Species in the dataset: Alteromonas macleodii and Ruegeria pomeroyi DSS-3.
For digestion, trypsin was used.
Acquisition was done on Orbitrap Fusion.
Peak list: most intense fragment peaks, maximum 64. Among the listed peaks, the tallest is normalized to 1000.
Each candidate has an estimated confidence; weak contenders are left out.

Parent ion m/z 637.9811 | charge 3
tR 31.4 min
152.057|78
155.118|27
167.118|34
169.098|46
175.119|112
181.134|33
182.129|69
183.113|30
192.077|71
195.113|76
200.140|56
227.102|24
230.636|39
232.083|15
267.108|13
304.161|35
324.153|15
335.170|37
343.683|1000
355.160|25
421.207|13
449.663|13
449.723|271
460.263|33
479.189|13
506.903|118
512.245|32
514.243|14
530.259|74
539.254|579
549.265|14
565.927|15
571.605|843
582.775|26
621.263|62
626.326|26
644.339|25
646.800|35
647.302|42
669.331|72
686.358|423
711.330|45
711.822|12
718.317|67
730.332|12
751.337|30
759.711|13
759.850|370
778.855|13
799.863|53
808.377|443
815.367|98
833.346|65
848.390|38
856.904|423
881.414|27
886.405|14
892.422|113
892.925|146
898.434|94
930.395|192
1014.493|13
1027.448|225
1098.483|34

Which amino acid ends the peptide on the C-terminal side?
R = arginine.

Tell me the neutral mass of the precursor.
That works out to 1910.921 Da: (m/z − 1.00728) × 3.

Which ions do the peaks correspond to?
175.12 = y1 | 304.16 = y2 | 460.26 = y3 | 230.64 = y3²⁺ | 686.36 = y5 | 343.68 = y5²⁺ | 898.43 = y7 | 449.72 = y7²⁺ | 514.24 = y8²⁺ | 582.78 = y9²⁺ | 646.80 = y10²⁺ | 711.33 = y11²⁺ | 759.85 = y12²⁺ | 808.38 = y13²⁺ | 539.25 = y13³⁺ | 856.90 = y14²⁺ | 571.61 = y14³⁺ | 892.42 = y15²⁺ | 200.14 = b2 | 1014.49 = b9 | 669.33 = y5-NH3 | 335.17 = y5-NH3²⁺ | 881.41 = y7-NH3 | 751.34 = y12-NH3²⁺ | 799.86 = y13-NH3²⁺ | 848.39 = y14-NH3²⁺ | 182.13 = b2-H2O | 183.11 = b2-NH3 | 167.12 = PP-CO internal | 169.10 = AP internal | 195.11 = PP internal | 227.10 = PE internal | 267.11 = HE internal | 324.15 = PPE internal | 355.16 = PEQ internal | 421.21 = PPPE internal | 479.19 = HEPD internal | 512.25 = PERE internal | 549.27 = PPPEQ internal | 621.26 = PEQHE internal | 718.32 = PPEQHE internal | 647.30 = y10²⁺ iso1 | 892.93 = y15²⁺ iso1

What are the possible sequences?
KAPPPEQHEPDPERER
Chance of being right: 0.99